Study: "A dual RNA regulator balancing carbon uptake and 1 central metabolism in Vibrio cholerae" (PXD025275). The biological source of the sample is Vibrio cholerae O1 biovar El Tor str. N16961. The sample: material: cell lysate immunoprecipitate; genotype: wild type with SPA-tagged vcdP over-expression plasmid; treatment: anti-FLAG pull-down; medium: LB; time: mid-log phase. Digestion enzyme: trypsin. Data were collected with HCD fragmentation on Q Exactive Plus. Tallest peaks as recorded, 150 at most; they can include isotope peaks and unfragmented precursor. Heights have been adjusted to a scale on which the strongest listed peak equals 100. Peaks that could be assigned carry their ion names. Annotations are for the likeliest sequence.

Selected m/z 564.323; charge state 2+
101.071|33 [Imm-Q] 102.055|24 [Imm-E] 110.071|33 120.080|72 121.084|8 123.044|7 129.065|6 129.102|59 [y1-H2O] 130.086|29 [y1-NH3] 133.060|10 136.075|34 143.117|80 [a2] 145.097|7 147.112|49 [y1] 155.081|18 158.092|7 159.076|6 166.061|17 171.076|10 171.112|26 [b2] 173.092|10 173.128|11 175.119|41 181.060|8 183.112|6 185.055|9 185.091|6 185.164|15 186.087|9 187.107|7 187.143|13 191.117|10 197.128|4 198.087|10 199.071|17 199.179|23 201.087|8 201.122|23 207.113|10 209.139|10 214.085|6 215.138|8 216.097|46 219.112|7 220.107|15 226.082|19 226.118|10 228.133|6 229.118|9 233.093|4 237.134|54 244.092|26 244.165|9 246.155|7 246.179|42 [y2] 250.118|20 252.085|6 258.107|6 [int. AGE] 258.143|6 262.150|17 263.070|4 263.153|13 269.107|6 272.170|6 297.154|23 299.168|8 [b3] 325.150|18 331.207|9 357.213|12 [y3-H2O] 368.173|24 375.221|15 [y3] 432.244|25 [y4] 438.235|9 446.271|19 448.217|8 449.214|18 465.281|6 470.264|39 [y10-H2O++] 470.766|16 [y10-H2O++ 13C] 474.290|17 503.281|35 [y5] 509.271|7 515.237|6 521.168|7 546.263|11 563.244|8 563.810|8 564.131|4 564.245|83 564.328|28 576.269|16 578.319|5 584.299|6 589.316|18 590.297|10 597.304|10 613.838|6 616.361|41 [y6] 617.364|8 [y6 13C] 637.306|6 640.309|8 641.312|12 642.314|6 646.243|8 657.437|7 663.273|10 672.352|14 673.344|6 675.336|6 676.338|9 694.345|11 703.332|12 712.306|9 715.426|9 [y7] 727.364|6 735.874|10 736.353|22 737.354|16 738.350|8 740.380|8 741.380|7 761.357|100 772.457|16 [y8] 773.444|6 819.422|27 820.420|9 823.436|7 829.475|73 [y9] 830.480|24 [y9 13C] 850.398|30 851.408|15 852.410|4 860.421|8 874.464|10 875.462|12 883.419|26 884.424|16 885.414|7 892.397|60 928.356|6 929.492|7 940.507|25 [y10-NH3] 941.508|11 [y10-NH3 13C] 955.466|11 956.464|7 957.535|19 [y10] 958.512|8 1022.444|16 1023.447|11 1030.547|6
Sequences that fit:
#1 AVQGGVLAGEVK, 99%
Mods: none
Formula: C49H86N14O16
Monoisotopic mass: 1126.6346 Da
Bonds covered: 10 of 11
Protein match: Chaperone protein DnaK (dnaK, O34241)
Residues: 375-386
Residues the ladder does not order: A1-V2